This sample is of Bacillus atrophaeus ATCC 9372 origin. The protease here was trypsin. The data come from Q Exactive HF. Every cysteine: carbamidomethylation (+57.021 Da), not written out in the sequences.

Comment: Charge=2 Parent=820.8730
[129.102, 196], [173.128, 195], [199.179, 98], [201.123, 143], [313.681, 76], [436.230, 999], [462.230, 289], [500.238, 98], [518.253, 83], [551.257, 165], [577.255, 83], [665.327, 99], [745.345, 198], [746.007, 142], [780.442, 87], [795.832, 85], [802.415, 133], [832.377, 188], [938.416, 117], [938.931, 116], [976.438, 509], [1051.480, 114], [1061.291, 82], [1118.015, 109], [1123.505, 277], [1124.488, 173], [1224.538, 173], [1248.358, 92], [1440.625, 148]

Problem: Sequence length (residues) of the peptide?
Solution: Peptide length = 16 residues.

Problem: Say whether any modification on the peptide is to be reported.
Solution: Nope.

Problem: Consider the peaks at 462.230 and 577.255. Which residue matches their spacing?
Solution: The spacing of 115.025 matches aspartate (D), whose residue mass is 115.027.

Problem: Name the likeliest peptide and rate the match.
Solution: SLSETFGSSPADGTER
Conf.: 99%

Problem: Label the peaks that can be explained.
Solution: {"y10+": 976.44, "y4+": 462.23, "y11+": 1123.51, "y7+": 745.35, "a2+": 173.13, "y8+": 832.38, "y12+": 1224.54, "y14+": 1440.63, "b2+": 201.12, "b6+": 665.33, "b5-H2O+": 500.24, "b5+": 518.25, "y5+": 577.26}

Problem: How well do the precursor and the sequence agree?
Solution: m/z calculated: 820.8736. Resulting error: -0.7 ppm.

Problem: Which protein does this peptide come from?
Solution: 2-oxoglutarate/malate transporter (BATR1942_01370, A0ABM5LTX7), residues 162 to 177.

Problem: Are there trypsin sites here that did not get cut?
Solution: No site was missed.

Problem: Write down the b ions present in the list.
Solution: b2, b5 and b6.